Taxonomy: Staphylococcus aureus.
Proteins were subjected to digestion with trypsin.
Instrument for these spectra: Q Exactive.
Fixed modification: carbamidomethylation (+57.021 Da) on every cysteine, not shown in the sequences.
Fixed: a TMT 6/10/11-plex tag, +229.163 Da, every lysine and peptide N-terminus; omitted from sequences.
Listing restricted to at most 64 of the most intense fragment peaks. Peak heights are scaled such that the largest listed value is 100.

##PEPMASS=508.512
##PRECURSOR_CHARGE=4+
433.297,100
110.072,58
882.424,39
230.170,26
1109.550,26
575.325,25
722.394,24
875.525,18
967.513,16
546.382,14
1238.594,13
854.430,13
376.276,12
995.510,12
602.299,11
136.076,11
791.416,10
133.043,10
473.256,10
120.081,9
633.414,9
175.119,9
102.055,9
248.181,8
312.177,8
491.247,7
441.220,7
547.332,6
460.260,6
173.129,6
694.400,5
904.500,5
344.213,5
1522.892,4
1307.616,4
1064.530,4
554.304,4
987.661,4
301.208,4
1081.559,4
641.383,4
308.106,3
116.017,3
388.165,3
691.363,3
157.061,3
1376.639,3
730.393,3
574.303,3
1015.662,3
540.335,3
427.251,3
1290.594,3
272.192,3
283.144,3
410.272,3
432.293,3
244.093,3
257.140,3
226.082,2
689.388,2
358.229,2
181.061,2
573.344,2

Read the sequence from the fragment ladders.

For precursor m/z 508.512 and charge 4+: neutral mass 2030.019 Da.

y ladder, starting at 19.018 for water plus a proton, read from the C-terminus:
y1 376.276: +357.258 = K(+229.16)
y2 433.297: +57.021 = G
y3 546.382: +113.085 = L/I
y4 633.414: +87.032 = S
Whole peptide (MH+) minus the last y ion: 1397.61 = a gap of unknown composition

b ladder as read from the N-terminus, with a proton (1.007) as the base:
b1 301.208: +300.201 = A with the terminal +229.16
b3 575.325: +274.117 = a gap consistent with H + H
b4 722.394: +147.069 = F
b5 882.424: +160.030 = C(+57.02)
b6 995.510: +113.086 = L/I
b7 1109.550: +114.040 = N
b8 1238.594: +129.044 = E

Between the cleavages of b 1238.594 and y 633.414, by the precursor mass: 160.03 = C(+57.02)

Sequence with mass gaps: A{274.117}FCLNECSLGK. L is written for L/I.

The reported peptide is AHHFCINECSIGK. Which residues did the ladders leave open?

- HH: calculated 274.118, observed 274.117
Whole peptide: calculated 2030.023 Da, measured 2030.019.

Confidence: 0.99
Assignments: y1 +K = 376.276, y2 +G = 433.297, y3 +I = 546.382, y4 +S = 633.414, b1 +A = 301.208, b3 +HH = 575.325, b4 +F = 722.394, b5 +C = 882.424, b6 +I = 995.510, b7 +N = 1109.550, b8 +E = 1238.594, a2 = 410.272, a3 = 547.332, a4 = 694.400, a5 = 854.430, a6 = 967.513, a7 = 1081.559, int. NE-H2O = 226.082, int. NE = 244.093, int. FC = 308.106, int. CIN = 388.165, imm(E) = 102.055, imm(H) = 110.072, imm(F) = 120.081, imm(C(cam)) = 133.043, tag ion = 230.170